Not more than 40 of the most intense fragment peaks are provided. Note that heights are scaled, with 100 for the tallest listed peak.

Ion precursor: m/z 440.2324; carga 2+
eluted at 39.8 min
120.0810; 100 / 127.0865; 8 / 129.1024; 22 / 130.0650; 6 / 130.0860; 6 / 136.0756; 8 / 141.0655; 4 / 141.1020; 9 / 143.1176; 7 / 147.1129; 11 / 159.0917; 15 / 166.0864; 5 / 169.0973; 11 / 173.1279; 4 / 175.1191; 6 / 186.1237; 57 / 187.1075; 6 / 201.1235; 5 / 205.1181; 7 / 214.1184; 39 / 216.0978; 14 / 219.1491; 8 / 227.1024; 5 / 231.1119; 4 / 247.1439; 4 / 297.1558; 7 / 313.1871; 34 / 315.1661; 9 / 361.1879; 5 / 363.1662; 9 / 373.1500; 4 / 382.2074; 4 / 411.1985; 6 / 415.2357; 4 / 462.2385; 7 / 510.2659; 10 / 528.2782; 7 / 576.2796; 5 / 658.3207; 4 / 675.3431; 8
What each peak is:
205.1181 → y(2)
214.1184 → b(2)
313.1871 → b(3)
528.2782 → b(5)
675.3431 → b(6)
187.1075 → y(2)-18
462.2385 → y(4)-18
382.2074 → b(4)-18
510.2659 → b(5)-18
658.3207 → b(6)-17
186.1237 → a(2)
216.0978 → internal-SQ
219.1491 → internal-FV-28
247.1439 → internal-FV
297.1558 → internal-VSQ-18
315.1661 → internal-VSQ
363.1662 → internal-SQF
120.0810 → F immonium
Call: NVVSQFVS
Probability correct: 90%
PTMs: none
Molecular formula: C39H62N10O13
Calculated monoisotopic mass: 878.4498 Da
Precursor mass error: +0.5 ppm
Explained intensity: 68%
Source protein: Cytochrome b-c1 complex subunit Rieske, mitochondrial (Uqcrfs1, Q9CR68)
Location: 131-138
Taxon: Mus musculus
Termini: one end was not made by the enzyme

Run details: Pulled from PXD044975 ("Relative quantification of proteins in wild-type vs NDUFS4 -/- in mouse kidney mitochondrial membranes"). Source species: Mus musculus. Recorded for this sample: material: kidney mitochondrial membranes; genotype: wild type; health: healthy; time: age 4-5 weeks. enzyme=trypsin. The instrument in this experiment was Q Exactive HF; ions were fragmented by HCD.